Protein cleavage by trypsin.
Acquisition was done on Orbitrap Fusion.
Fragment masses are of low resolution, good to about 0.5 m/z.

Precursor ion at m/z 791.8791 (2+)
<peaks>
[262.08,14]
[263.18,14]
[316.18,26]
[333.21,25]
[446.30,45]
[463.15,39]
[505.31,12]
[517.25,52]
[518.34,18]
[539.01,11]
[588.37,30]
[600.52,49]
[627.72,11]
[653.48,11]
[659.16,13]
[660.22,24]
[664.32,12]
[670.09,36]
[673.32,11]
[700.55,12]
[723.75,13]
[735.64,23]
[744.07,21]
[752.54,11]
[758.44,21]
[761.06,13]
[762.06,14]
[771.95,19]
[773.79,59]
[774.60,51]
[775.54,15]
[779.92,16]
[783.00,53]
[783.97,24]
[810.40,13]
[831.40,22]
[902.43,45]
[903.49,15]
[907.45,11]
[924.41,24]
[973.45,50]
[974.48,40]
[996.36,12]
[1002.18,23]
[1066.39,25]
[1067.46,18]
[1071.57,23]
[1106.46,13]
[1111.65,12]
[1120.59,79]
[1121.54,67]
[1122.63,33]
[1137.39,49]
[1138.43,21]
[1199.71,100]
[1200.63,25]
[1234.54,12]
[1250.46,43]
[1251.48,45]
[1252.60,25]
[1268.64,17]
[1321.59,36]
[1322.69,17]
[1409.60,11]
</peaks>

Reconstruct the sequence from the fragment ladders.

The precursor ion (m/z 791.8791, charge 2+) has a neutral mass of 1581.744 Da.

With water plus a proton (19.018) as the starting point, the y ladder from the C-terminus reads:
y2 262.08: +243.06 = maybe D + K/Q, or E + N, or G + W, or R + S; order not shown
y3 333.21: +71.13 = A
y4 446.30: +113.09 = L/I
y5 517.25: +70.95 = A
y6 588.37: +71.12 = A
y? 902.43: +314.06 = maybe K/Q + W; order not shown
y? 973.45: +71.02 = A
y? 1120.59: +147.14 = F
What is left from the last y ion to MH+: 462.16 = unidentified residues

b fragments, read from the N-terminus, starting with one proton (1.007):
b? 463.15: +462.14 = unidentified residues
b? 810.40: +347.25 = unidentified residues
b? 924.41: +114.01 = N
b? 1066.39: +141.98 = a gap consistent with A + A
b? 1137.39: +71.00 = A
b? 1250.46: +113.07 = L/I
b? 1321.59: +71.13 = A
Remaining mass between the last b ion and MH+ - H2O: 243.15 = maybe D + K/Q, or E + N, or G + W, or R + S; order not shown

Between the cleavages of b 810.40 and y 902.43, by the precursor mass: 129.07 = E
Between the cleavages of b 924.41 and y 588.37, by the precursor mass: 70.98 = A

Partial sequence: <462.14>FAENAAALA<243.06>. L = Leu or Ile.

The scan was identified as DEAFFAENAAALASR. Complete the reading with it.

462.14: DEAF, 462.175 by calculation
243.06: SR, 243.133 by calculation
Whole peptide: calculated 1581.742 Da, measured 1581.744.

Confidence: 99%
Identified fragments:
* 262.08 = y2
* 316.18 = b3 or y3-NH3
* 333.21 = y3
* 446.30 = y4
* 463.15 = b4
* 517.25 = y5
* 518.34 = y5 M+1
* 588.37 = y6
* 670.09 = y13^2+
* 783.00 = parent-H2O^2+
* 810.40 = b7
* 902.43 = y9
* 903.49 = y9 M+1
* 924.41 = b8
* 973.45 = y10
* 1066.39 = b10
* 1067.46 = b10 M+1
* 1120.59 = y11
* 1121.54 = y11 M+1
* 1137.39 = b11
* 1138.43 = b11 M+1
* 1250.46 = b12
* 1321.59 = b13
* 1322.69 = b13 M+1